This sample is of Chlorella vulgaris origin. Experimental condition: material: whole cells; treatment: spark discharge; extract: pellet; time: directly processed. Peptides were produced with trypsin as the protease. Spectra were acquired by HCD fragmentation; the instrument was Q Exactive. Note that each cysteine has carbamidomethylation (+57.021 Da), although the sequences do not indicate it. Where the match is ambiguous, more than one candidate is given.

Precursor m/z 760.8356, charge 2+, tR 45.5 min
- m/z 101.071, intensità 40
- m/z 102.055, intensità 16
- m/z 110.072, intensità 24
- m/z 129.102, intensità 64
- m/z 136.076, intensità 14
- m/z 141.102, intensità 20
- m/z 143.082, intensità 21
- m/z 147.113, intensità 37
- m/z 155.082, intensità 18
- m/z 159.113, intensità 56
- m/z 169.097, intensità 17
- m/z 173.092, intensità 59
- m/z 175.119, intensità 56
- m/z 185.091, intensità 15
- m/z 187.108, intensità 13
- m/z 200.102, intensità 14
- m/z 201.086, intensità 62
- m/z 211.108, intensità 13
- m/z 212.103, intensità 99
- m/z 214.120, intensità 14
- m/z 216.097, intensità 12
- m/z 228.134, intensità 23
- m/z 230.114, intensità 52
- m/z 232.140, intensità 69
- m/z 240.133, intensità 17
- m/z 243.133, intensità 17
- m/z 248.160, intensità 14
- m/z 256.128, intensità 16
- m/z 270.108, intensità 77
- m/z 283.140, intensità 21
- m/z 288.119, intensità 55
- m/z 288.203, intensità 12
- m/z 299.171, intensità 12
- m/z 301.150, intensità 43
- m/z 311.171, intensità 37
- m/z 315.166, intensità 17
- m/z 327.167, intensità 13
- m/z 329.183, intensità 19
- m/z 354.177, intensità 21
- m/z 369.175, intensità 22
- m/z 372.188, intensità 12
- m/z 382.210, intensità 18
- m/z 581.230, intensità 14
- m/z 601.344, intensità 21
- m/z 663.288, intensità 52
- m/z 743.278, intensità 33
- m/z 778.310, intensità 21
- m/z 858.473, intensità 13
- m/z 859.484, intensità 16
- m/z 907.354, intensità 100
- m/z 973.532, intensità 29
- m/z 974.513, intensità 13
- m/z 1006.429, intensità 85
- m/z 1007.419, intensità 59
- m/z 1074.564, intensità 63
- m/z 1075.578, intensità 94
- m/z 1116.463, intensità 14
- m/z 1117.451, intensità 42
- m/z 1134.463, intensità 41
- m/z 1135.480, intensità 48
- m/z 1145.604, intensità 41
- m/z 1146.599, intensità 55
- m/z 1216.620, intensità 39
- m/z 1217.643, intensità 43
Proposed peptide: AESVQVEDMQGDGR [99%]
Mods: none
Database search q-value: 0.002
Measured neutral mass: 1519.657 Da
Order not shown by the fragments: A1-E2, V4-Q5, M9-D12
Fragment assignments:
- m/z 101.071, intensità 40 (imm. Q)
- m/z 102.055, intensità 16 (imm. E)
- m/z 110.072, intensità 24 (?)
- m/z 129.102, intensità 64 (?)
- m/z 136.076, intensità 14 (?)
- m/z 141.102, intensità 20 (?)
- m/z 143.082, intensità 21 (?)
- m/z 147.113, intensità 37 (?)
- m/z 155.082, intensità 18 (?)
- m/z 159.113, intensità 56 (?)
- m/z 169.097, intensità 17 (?)
- m/z 173.092, intensità 59 (a2)
- m/z 175.119, intensità 56 (y1)
- m/z 185.091, intensità 15 (?)
- m/z 187.108, intensità 13 (?)
- m/z 200.102, intensità 14 (?)
- m/z 201.086, intensità 62 (b2)
- m/z 211.108, intensità 13 (?)
- m/z 212.103, intensità 99 (?)
- m/z 214.120, intensità 14 (?)
- m/z 216.097, intensità 12 (?)
- m/z 228.134, intensità 23 (?)
- m/z 230.114, intensità 52 (?)
- m/z 232.140, intensità 69 (y2)
- m/z 240.133, intensità 17 (?)
- m/z 243.133, intensità 17 (?)
- m/z 248.160, intensità 14 (?)
- m/z 256.128, intensità 16 (?)
- m/z 270.108, intensità 77 (b3-H2O)
- m/z 283.140, intensità 21 (?)
- m/z 288.119, intensità 55 (b3)
- m/z 288.203, intensità 12 (?)
- m/z 299.171, intensità 12 (?)
- m/z 301.150, intensità 43 (?)
- m/z 311.171, intensità 37 (?)
- m/z 315.166, intensità 17 (internal SVQ)
- m/z 327.167, intensità 13 (?)
- m/z 329.183, intensità 19 (?)
- m/z 354.177, intensità 21 (?)
- m/z 369.175, intensità 22 (b4-H2O)
- m/z 372.188, intensità 12 (?)
- m/z 382.210, intensità 18 (?)
- m/z 581.230, intensità 14 (?)
- m/z 601.344, intensità 21 (?)
- m/z 663.288, intensità 52 (y6)
- m/z 743.278, intensità 33 (?)
- m/z 778.310, intensità 21 (y7)
- m/z 858.473, intensità 13 (?)
- m/z 859.484, intensità 16 (?)
- m/z 907.354, intensità 100 (y8)
- m/z 973.532, intensità 29 (?)
- m/z 974.513, intensità 13 (?)
- m/z 1006.429, intensità 85 (y9)
- m/z 1007.419, intensità 59 (?)
- m/z 1074.564, intensità 63 (?)
- m/z 1075.578, intensità 94 (?)
- m/z 1116.463, intensità 14 (y10-H2O)
- m/z 1117.451, intensità 42 (y10-NH3)
- m/z 1134.463, intensità 41 (?)
- m/z 1135.480, intensità 48 (?)
- m/z 1145.604, intensità 41 (?)
- m/z 1146.599, intensità 55 (?)
- m/z 1216.620, intensità 39 (?)
- m/z 1217.643, intensità 43 (?)